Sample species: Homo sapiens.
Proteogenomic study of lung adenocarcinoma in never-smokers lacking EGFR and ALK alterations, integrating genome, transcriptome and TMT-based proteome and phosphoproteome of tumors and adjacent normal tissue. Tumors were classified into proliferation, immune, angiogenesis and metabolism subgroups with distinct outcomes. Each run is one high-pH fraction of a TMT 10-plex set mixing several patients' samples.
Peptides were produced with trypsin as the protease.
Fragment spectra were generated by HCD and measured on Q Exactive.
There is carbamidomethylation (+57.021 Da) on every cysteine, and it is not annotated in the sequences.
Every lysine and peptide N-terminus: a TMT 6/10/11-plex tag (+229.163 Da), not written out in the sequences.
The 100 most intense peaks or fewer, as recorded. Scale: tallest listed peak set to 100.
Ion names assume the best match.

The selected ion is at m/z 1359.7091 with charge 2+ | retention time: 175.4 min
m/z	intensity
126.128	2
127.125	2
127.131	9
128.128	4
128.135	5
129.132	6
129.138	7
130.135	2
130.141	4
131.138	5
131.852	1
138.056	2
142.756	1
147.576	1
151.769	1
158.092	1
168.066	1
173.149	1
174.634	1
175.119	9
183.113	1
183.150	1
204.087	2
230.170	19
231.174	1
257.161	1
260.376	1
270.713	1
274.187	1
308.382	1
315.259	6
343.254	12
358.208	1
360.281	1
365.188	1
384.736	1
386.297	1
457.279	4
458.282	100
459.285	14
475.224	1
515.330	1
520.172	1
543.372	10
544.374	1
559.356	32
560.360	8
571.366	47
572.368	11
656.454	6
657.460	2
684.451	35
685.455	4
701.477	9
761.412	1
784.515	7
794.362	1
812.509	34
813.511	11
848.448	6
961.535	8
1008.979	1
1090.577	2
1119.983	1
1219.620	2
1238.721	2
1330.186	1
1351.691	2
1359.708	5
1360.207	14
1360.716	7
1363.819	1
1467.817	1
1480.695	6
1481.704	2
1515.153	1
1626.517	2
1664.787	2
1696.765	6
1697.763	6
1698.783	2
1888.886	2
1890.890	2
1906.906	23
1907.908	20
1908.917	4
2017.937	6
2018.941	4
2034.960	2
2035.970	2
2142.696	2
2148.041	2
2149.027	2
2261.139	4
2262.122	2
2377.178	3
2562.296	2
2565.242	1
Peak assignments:
175.119 y1 +R
274.187 y2 +V
559.356 y5 +ALT
761.412 y7 +SD
848.448 y8 +S
961.535 y9 +I
1090.577 y10 +E
1219.620 y11 +E
1480.695 y13 +TC
1696.765 y15 +SE
1906.906 y17 +PL
2034.960 y18 +Q
2148.041 y19 +I
2261.139 y20 +I
343.254 b1 +L
458.282 b2 +D
571.366 b3 +I
684.451 b4 +I
812.509 b5 +Q
1238.721 b9
158.092 y1-NH3
257.161 y2-NH3
358.208 y3-NH3
1888.886 y17-H2O
2017.937 y18-NH3
1008.979 y18-H2O^2
315.259 a1
543.372 a3
656.454 a4
784.515 a5
1359.708 p^2
520.172 internal ETCE
230.170 whole tag
126.128 reporter ion
127.125 reporter ion
127.131 reporter ion
128.128 reporter ion
128.135 reporter ion
129.132 reporter ion
129.138 reporter ion
130.135 reporter ion
130.141 reporter ion
131.138 reporter ion
231.174 whole tag 13C
459.285 b2 13C
544.374 a3 13C
560.360 y5 13C
572.368 b3 13C
657.460 a4 13C
685.455 b4 13C
813.511 b5 13C
1360.207 p^2 13C
1360.716 p^2 13C2
1481.704 y13 13C
1697.763 y15 13C
1907.908 y17 13C
1908.917 y17 13C2
2018.941 y18-NH3 13C
2035.970 y18 13C
2149.027 y19 13C
Interpretation: LDIIQPLSETCEEISSDALTVR
Confidence in the match: very strong, 99%
Modifications: only the fixed ones | Formula: C113[13C]4H197N28[15N]O42S | Matched intensity: 90% | Bonds covered: 15 of 21 | Protein match: Vacuolar protein sorting-associated protein 41 homolog (VPS41, P49754) | Position in protein: 304-325 | Protein's organism: Homo sapiens | Residues whose order the peaks leave open: P6-L7, S8-E9, T10-C11, S16-D17, A18-T20